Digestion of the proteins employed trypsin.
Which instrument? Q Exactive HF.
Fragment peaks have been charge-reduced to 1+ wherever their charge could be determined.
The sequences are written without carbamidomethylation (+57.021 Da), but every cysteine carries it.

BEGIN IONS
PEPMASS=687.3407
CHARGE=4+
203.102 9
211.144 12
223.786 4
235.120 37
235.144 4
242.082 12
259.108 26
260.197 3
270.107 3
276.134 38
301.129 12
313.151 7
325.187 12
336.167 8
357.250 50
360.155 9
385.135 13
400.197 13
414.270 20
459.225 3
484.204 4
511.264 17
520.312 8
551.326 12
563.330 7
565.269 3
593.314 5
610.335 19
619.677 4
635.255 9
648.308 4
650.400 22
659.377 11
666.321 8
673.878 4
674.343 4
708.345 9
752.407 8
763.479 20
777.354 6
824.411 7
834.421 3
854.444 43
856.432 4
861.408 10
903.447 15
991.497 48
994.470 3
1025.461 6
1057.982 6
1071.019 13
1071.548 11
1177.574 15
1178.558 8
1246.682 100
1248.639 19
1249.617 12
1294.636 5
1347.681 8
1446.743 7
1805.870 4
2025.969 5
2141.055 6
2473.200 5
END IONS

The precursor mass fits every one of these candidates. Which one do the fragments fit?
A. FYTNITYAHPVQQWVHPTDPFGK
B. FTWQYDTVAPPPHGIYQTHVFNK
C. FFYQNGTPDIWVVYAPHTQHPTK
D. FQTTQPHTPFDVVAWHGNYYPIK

D, which is FQTTQPHTPFDVVAWHGNYYPIK.

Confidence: 0.99
Ion assignments:
259.108: b2-17
260.197: y2
276.134: b2
336.167: internal PHT
357.250: y3
360.155: b3-17
459.225: internal PFDV
520.312: y4
674.343: y11^2+
824.411: y21^3+
854.444: y7
903.447: y15^2+
991.497: y8
1071.019: y18^2+
1177.574: y9
1347.681: y11
1446.743: y12
1805.870: y15
2025.969: y17-18
2141.055: y18